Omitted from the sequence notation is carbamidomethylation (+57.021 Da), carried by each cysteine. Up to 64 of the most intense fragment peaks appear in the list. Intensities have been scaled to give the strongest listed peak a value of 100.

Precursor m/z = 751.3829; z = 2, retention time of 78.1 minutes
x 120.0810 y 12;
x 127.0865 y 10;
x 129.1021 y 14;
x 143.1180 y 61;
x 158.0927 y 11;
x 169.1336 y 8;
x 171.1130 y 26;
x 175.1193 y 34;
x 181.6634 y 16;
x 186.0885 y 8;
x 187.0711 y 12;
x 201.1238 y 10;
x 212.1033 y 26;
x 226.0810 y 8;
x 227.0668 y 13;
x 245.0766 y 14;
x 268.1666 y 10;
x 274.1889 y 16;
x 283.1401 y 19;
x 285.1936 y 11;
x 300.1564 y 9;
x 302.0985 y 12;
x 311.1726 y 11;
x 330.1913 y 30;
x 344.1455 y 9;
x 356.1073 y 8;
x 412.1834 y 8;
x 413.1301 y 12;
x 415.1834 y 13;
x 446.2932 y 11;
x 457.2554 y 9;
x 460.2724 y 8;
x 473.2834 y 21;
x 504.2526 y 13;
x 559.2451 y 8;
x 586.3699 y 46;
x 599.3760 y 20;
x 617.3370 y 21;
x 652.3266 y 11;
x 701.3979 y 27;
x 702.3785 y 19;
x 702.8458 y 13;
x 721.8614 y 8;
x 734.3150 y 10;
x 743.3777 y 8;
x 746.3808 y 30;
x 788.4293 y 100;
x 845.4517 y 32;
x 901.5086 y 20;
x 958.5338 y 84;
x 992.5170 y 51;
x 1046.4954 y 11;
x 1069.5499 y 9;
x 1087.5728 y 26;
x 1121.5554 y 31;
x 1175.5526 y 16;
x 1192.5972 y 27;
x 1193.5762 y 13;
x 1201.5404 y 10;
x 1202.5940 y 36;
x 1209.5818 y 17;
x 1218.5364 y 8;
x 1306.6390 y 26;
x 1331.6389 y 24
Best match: AVEDEGLSDLAQVR, 0.99
Formula: C62H104N18O25; Cleavages seen: 11 of 13; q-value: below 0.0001; Protein's organism: Mycobacterium tuberculosis; Stretches of unproven order: A1-V2, A11-Q12
Ion assignments: 175.1193 = y1 | 274.1889 = y2 | 473.2834 = y4 | 586.3699 = y5 | 701.3979 = y6 | 788.4293 = y7 | 901.5086 = y8 | 958.5338 = y9 | 1087.5728 = y10 | 1202.5940 = y11 | 1331.6389 = y12 | 171.1130 = b2 | 300.1564 = b3 | 415.1834 = b4 | 158.0927 = y1-NH3 | 143.1180 = a2 | 187.0711 = EG internal | 201.1238 = LS internal | 227.0668 = ED-H2O internal | 245.0766 = ED internal | 302.0985 = DEG internal | 344.1455 = VED internal
Further peaks fit a co-eluting peptide: VPNAEFVELSNAGR [z=2] - 311.1726 = b3 | 504.2526 = y5 | 617.3370 = y6 | 746.3808 = y7 | 845.4517 = y8 | 992.5170 = y9 | 1121.5554 = y10 | 1192.5972 = y11 | 1306.6390 = y12

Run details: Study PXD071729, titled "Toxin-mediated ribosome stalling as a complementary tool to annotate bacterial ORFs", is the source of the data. This sample is of Mycobacterium tuberculosis H37Rv origin. The protease here was trypsin. Note that the instrument was Orbitrap Eclipse.